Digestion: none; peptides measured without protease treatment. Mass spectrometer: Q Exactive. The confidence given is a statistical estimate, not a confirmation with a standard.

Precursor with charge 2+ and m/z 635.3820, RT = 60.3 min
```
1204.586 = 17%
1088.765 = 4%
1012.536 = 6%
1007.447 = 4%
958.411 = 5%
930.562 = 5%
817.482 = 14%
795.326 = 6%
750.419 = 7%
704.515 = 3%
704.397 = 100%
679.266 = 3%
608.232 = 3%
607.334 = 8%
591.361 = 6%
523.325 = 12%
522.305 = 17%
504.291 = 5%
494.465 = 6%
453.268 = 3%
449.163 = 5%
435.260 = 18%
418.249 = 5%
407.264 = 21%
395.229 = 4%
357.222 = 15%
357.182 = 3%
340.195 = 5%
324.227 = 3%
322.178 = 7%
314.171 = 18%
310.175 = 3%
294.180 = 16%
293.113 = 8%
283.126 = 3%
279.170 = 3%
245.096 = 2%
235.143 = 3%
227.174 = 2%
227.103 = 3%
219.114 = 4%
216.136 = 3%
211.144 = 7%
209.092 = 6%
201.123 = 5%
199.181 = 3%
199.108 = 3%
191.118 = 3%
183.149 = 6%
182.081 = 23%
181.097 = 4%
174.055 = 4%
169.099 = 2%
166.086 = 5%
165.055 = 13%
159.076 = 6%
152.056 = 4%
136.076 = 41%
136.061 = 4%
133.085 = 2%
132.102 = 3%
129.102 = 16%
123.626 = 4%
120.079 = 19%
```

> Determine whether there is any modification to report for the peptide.
The answer is no.

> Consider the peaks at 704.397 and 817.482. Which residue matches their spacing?
Observed 113.085, residue mass 113.084, matched to leucine or isoleucine (L/I).

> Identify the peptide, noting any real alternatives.
EPILLPPSIKY [very strong]

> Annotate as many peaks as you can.
136.08 imm. Y, 182.08 y1, 183.15 internal PI-CO, 199.11 a2, 199.18 internal IL-CO, 201.12 internal SI, 209.09 b2-H2O, 211.14 internal PI, 227.10 b2, 227.17 internal IL, 310.18 y2, 322.18 b3-H2O, 324.23 internal PIL, 395.23 internal LPPS, 435.26 b4-H2O, 453.27 b4, 523.33 internal PPSIK, 607.33 y5, 704.40 y6, 817.48 y7, 930.56 y8